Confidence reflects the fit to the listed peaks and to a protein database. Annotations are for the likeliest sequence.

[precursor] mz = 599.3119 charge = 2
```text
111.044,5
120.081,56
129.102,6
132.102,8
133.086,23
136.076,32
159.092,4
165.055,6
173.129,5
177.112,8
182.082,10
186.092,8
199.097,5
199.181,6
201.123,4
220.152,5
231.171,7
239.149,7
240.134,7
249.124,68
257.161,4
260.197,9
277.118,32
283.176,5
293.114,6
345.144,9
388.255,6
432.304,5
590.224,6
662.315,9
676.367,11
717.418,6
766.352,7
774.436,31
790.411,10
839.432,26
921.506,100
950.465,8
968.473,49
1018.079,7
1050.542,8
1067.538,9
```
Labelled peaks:
- 120.08: F immonium
- 132.10: y1
- 173.13: int(SL-CO)
- 201.12: int(SL)
- 249.12: a2
- 257.16: int(QK)
- 260.20: y2
- 277.12: b2
- 388.26: y3
- 717.42: y6
- 774.44: y7
- 921.51: y8
- 1050.54: y9
Best hit: FEFGSLEQKL
Est. probability: 0.99
Modified residues: none; Precursor error: +1.3 ppm; Matched intensity: 53%; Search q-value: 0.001; Protein: Pumilio homolog 1 (PUM1, Q14671); Location: 906-915; Residues the ladder does not order: S5-E7

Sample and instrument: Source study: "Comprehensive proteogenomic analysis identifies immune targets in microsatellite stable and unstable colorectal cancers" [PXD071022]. The analysed material came from Homo sapiens. Conditions of this sample: material: primary tumor tissue (colon); clinical group: colorectal adenocarcinoma; extract: HLA class I peptides (W6/32 immunoprecipitation). No protease step here; the peptides were measured undigested. Spectra from Orbitrap Ascend.